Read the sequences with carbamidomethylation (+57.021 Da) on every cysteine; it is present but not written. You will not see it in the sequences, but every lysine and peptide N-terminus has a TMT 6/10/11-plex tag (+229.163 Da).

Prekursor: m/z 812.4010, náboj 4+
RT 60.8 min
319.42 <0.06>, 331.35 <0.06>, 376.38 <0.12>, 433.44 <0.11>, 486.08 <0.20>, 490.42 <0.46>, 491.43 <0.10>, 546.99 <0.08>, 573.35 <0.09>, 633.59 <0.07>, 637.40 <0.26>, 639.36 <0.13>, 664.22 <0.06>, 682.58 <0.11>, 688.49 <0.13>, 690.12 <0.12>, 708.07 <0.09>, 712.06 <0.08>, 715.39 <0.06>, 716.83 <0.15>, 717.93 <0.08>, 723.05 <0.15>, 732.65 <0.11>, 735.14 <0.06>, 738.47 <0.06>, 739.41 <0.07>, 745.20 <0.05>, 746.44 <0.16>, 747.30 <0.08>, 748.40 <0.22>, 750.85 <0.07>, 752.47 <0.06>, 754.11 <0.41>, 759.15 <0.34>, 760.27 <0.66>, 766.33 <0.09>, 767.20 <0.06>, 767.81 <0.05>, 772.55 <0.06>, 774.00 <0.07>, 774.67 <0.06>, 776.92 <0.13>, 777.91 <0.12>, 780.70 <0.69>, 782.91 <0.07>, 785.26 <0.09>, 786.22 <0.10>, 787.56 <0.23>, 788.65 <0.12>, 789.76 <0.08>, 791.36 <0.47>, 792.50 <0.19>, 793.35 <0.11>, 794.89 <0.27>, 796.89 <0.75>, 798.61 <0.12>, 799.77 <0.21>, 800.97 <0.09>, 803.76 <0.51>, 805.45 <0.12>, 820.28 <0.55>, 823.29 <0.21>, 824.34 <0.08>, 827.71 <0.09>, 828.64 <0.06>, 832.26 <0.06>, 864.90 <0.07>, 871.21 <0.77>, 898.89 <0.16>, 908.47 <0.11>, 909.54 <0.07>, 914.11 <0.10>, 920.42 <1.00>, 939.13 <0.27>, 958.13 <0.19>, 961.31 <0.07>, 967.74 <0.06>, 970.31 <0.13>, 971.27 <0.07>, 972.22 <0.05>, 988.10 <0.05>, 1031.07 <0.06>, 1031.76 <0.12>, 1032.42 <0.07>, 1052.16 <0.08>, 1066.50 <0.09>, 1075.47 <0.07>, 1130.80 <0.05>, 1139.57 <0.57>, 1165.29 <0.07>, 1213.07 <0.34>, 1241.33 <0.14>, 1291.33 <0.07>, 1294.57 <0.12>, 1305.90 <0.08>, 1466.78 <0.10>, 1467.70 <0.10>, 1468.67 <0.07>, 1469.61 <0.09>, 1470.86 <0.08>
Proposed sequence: SNQLFNGHGGHIM[Oxidation]PPTQSQFGEM[Oxidation]GGK
Confidence: 99%
Close rivals: none close
PTMs: oxidation on M13 and oxidation on M23 | Chemical formula: C134[13C]8H218N38[15N]2O43S2 | Precursor error: -0.1 ppm | Share of listed intensity explained: 29% | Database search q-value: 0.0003 | Neutral mass: 3245.575 Da
Peak identities: y4++ 319.42, y1+ 376.38, y2+ 433.44, y3+ 490.42, y3+ 13C 491.43, y4+ 637.40, y17+++ or b17+++ 688.49, b11++ 690.12, y11++ 708.07, b12++ 746.44, y5-H2O+ 748.40, y5+ 766.33, y5+ 13C 767.20, b13++ 820.28, y6+ 823.29, y6+ 13C 824.34, b22+++ 871.21, b24+++ 939.13, b16++ 967.74, y7+ 970.31, y7+ 13C 971.27, b17++ 1031.76, b20++ 1213.07, b21++ 1241.33, b22++ 1305.90

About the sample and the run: This one is from Homo sapiens. Sample details: run type: fraction series; material: hiPSC-derived pancreatic endocrine cells and adult pancreatic islets (mixed in TMT pool); extract: basic pH reversed-phase peptide fraction. Enzyme used for proteolysis: trypsin. Instrument: Orbitrap Fusion, CID. The fragment scans are low resolution (about ±0.5 m/z).